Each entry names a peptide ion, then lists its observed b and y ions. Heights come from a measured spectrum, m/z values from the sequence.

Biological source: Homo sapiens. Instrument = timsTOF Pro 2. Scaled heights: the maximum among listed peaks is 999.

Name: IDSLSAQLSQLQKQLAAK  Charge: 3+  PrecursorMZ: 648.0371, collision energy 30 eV
1227.742 / 135 (y11)
1114.658 / 756 (y10)
1027.626 / 607 (y9)
915.010 / 864 (y17^2)
899.567 / 594 (y8)
857.497 / 702 (y16^2)
813.981 / 607 (y15^2)
786.483 / 364 (y7)
757.438 / 310 (y14^2)
715.362 / 446 (b7)
713.922 / 540 (y13^2)
678.404 / 472 (y12^2)
658.425 / 149 (y6)
614.375 / 149 (y11^2)
557.833 / 891 (y10^2)
530.330 / 297 (y5)
516.266 / 310 (b5)
514.317 / 500 (y9^2)
402.271 / 135 (y4)
316.150 / 999 (b3)
289.187 / 607 (y3)
229.118 / 297 (b2)

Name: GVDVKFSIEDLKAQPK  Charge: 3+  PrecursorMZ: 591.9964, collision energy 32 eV
975.515 / 599 (b9)
928.510 / 154 (y8)
751.932 / 830 (y13^2)
733.388 / 369 (b7)
701.882 / 999 (b13^2)
646.356 / 692 (b6)
571.356 / 645 (y5)
499.287 / 400 (b5)
443.261 / 753 (y4)

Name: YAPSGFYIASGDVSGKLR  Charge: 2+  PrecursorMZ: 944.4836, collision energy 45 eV
1653.859 / 115 (y16)
1556.807 / 115 (y15)
1469.775 / 115 (y14)
1415.648 / 356 (b14)
1412.753 / 138 (y13)
1265.685 / 264 (y12)
1229.547 / 115 (b12)
1102.621 / 689 (y11)
1057.499 / 253 (b10)
989.537 / 689 (y10)
970.467 / 666 (b9)
918.500 / 655 (y9)
899.430 / 562 (b8)
831.468 / 632 (y8)
786.346 / 115 (b7)
659.420 / 999 (y6)
623.282 / 689 (b6)
560.352 / 253 (y5)
476.214 / 723 (b5)
473.319 / 987 (y4)
419.193 / 287 (b4)
235.108 / 517 (b2)

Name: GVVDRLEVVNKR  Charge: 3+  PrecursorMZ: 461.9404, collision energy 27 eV
868.489 / 75 (b8)
857.520 / 63 (y7)
769.420 / 63 (b7)
744.436 / 69 (y6)
663.896 / 339 (y11^2)
615.394 / 63 (y5)
614.362 / 999 (y10^2)
605.351 / 157 (b11^2)
564.828 / 584 (y9^2)
516.325 / 220 (y4)
507.314 / 540 (y8^2)
484.282 / 396 (b9^2)
417.257 / 264 (y3)
385.214 / 295 (b7^2)
303.214 / 214 (y2)